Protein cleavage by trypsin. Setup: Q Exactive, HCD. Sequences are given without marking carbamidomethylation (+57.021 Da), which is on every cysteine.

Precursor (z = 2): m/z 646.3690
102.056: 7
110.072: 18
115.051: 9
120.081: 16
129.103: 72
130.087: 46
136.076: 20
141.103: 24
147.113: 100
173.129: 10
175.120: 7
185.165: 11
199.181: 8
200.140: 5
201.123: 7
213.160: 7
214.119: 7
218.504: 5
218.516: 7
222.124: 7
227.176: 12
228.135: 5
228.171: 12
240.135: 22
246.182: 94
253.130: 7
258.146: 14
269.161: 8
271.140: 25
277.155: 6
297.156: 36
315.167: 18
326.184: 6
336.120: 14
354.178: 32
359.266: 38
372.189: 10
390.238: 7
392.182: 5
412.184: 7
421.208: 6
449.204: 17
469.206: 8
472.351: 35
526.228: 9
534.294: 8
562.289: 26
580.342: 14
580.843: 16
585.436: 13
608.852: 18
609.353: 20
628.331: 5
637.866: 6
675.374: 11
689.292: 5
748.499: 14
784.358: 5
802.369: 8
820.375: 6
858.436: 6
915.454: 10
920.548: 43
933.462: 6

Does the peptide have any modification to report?
Yes. To report: a diglycine remnant of ubiquitin on K2.

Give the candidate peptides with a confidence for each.
EK(gg)GDYILIVK
Certainty: 99%

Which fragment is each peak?
147.113 = y1, 246.182 = y2, 129.103 = y1-18, 130.087 = y1-17, 920.548 = y8, 359.266 = y3, 472.351 = y4, 354.178 = b2-18, 136.076 = immonium Y, 449.204 = internal-GDYI, 336.120 = internal-GDY, 748.499 = y6, 585.436 = y5, 227.176 = internal-IL, 228.171 = y2-18, 185.165 = internal-IV-28, 915.454 = b7-18, 372.189 = b2, 526.228 = b4-18, 199.181 = internal-IL-28, 802.369 = b6-18, 390.238 = internal-YIL, 213.160 = internal-IV, 102.056 = a1, 412.184 = b3-17, 277.155 = internal-YI, 933.462 = b7, 689.292 = b5-18, 392.182 = internal-DYI